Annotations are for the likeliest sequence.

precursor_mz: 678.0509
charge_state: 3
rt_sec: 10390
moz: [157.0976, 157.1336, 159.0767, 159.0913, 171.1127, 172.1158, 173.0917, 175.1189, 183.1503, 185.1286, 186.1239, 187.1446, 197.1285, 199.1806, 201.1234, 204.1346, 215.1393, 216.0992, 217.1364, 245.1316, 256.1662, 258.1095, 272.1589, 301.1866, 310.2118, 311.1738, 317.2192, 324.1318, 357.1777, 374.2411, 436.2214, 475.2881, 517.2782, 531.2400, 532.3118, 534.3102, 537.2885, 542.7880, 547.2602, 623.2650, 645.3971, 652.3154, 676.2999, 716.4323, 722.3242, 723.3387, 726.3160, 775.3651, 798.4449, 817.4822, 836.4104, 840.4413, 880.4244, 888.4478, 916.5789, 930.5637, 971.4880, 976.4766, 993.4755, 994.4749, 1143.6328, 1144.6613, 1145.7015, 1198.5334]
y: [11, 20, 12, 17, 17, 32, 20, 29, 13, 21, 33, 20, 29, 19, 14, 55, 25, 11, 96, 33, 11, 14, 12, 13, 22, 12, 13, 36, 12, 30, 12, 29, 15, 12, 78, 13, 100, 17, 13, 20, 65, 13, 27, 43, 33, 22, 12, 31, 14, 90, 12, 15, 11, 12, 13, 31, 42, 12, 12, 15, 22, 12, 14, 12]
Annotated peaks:
a2: 217.14
y9: 817.48
y6: 532.31
y7: 645.40
y2: 204.13
y8: 716.43
b9-18: 971.49
y2-18: 186.12
b2: 245.13
y10: 930.56
b7: 775.37
y4: 374.24
LT-18 internal: 197.13
y5: 475.29
b6: 676.30
LT internal: 215.14
AL internal: 185.13
TA internal: 173.09
AL-28 internal: 157.13
LT-28 internal: 187.14
LG internal: 171.11
QE internal: 258.11
LS internal: 201.12
y3: 317.22
b5: 547.26
QEV internal: 357.18
LGT internal: 272.16
GT internal: 159.08
b8: 888.45
SQ internal: 216.10
Proposed peptides:
  MLSSQEVLTLITALGTGIGK, probability 99%
Monoisotopic mass: 2031.1286 Da
Precursor mass error: +1.1 ppm
Share of listed intensity explained: 59%
Backbone bonds with an ion: 14 of 19
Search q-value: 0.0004
Protein's organism: Cupriavidus metallidurans
Further peaks fit a co-eluting peptide: DAHPMAVLTGLVGAMSAFYHDAMDIDDPHQR (5+, m/z 677.11): y1 175.12, b3 324.13, y4 537.29, b6 623.27, y5 652.32, y7 880.42

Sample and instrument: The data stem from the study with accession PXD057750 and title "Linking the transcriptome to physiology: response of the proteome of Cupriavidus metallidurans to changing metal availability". The sample analysed here came from Cupriavidus metallidurans CH34. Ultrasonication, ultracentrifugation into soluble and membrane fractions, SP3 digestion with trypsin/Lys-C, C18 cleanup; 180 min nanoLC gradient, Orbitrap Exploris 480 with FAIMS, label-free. Recorded for this sample: medium: Tris-buffered mineral salt medium with sodium gluconate. Digestion enzyme: trypsin. Peptides were fragmented with HCD and the spectra were recorded on Orbitrap Exploris 480.